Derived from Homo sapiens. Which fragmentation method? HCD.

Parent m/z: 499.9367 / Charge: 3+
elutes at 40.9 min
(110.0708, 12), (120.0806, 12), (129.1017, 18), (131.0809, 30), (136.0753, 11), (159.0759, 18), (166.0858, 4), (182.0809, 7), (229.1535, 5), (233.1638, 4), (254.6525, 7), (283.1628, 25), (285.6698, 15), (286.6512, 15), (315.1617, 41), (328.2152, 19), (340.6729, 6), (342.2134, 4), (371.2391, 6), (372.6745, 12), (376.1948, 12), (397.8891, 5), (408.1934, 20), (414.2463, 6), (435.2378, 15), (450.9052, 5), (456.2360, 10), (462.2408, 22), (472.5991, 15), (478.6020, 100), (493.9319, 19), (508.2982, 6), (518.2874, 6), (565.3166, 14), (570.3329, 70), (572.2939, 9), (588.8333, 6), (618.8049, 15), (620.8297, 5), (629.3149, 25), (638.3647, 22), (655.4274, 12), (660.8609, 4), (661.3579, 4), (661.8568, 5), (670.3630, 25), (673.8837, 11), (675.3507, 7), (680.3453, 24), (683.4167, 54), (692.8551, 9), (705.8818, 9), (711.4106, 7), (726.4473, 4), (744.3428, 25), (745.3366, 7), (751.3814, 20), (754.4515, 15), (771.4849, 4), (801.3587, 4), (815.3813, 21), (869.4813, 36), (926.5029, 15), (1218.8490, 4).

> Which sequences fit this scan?
SAVRVGIADGHRM(ox)L (prob. 0.99)

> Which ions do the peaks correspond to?
110.0708 [imm H]; 131.0809 [a2]; 159.0759 [b2]; 254.6525 [y4-CH4SO 2+]; 283.1628 [y5-CH4SO 2+]; 285.6698 [b6 2+]; 286.6512 [y4 2+]; 315.1617 [y5 2+]; 340.6729 [y6-CH4SO 2+]; 342.2134 [b7 2+]; 371.2391 [y3-CH4SO]; 372.6745 [y6 2+]; 376.1948 [y7-CH4SO 2+]; 408.1934 [y7 2+]; 414.2463 [b4]; 435.2378 [y3]; 478.6020 [parent-CH4SO 3+]; 493.9319 [parent-H2O 3+]; 508.2982 [y4-CH4SO]; 565.3166 [y5-CH4SO]; 570.3329 [b6]; 572.2939 [y4]; 588.8333 [y11-CH4SO 2+]; 620.8297 [y11 2+]; 629.3149 [y5]; 638.3647 [y12-CH4SO 2+]; 661.3579 [y12-H2O 2+]; 661.8568 [y12-NH3 2+]; 670.3630 [y12 2+]; 673.8837 [y13-CH4SO 2+]; 680.3453 [y6-CH4SO]; 683.4167 [b7]; 705.8818 [y13 2+]; 744.3428 [y6]; 751.3814 [y7-CH4SO]; 754.4515 [b8]; 815.3813 [y7]; 869.4813 [b9]; 926.5029 [b10]

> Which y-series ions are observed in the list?
y3, y4, y5, y6, y7, y11, y12 and y13.